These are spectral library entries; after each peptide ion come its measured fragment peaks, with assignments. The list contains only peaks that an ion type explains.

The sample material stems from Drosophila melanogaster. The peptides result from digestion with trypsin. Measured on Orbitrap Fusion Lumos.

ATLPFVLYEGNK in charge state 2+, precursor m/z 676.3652
[173.0910, 1.56] (b2)
[245.1283, 2.02] (internal PF)
[268.1654, 5.26] (b3-H2O)
[344.1955, 3.26] (internal PFV)
[590.3210, 4.20] (y10^2+)
[610.2840, 4.63] (y5)
[723.3660, 5.66] (y6)
[822.4438, 5.37] (y7)
[969.5089, 5.82] (y8)
[1066.5508, 100.00] (y9)
Assignment confidence: very high